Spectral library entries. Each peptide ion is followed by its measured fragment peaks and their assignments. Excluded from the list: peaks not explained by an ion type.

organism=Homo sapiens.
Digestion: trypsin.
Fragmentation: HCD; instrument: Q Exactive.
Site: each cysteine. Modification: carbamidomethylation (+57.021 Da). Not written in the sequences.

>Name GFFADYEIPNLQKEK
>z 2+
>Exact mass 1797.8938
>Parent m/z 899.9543
[120.0813, 999] [F immonium] / [129.1027, 346] [y1-H2O] / [130.0870, 61] [y1-NH3] / [136.0761, 283] [Y immonium] / [147.1131, 61] [y1] / [177.1028, 174] [a2] / [191.1183, 79] [int(FA-CO)] / [205.0978, 134] [b2] / [212.1036, 125] [int(PN)] / [219.1133, 88] [int(FA)] /
[258.1447, 79] [y2-H2O] / [293.1136, 116] [int(YE)] / [295.1454, 48] [int(FF)] / [325.1885, 110] [int(IPN)] / [334.1394, 156] [int(FAD)] / [350.1363, 48] [int(ADY)] / [352.1665, 158] [b3] / [404.2515, 49] [y3] / [453.2452, 107] [int(PNLQ)] / [514.2982, 43] [y4-H2O] /
[515.2839, 64] [y4-NH3] / [581.3427, 69] [int(PNLQK)] / [710.3879, 45] [int(PNLQKE)] / [856.4902, 470] [y7] / [969.5764, 97] [y8] / [1098.6205, 43] [y9]
END
Estimated confidence: 0.99

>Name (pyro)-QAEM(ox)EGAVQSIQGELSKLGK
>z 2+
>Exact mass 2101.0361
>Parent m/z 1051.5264
[129.1025, 758] [y1-H2O] / [130.0867, 129] [y1-NH3] / [147.1134, 123] [y1] / [155.0815, 145] [a2] / [204.1344, 272] [y2] / [259.0739, 378] [int(EM(ox)-H2O)] / [277.0861, 417] [int(EM(ox))] / [312.1192, 254] [b3] / [317.2190, 342] [y3] / [334.1066, 287] [int(M(ox)EG)] /
[459.1540, 474] [b4] / [532.3476, 249] [y5] / [570.1863, 127] [b5-H2O] / [581.2211, 397] [b6-CH4SO] / [588.1985, 245] [b5] / [627.2095, 253] [b6-H2O] / [645.2202, 999] [b6] / [652.2592, 211] [b7-CH4SO] / [698.2435, 118] [b7-H2O] / [716.2546, 414] [b7] /
[831.4894, 350] [y8] / [942.5274, 199] [y9-NH3] / [959.5484, 115] [y9] / [1159.6615, 233] [y11] / [1270.6846, 160] [y12-NH3]
END
Estimated confidence: 0.99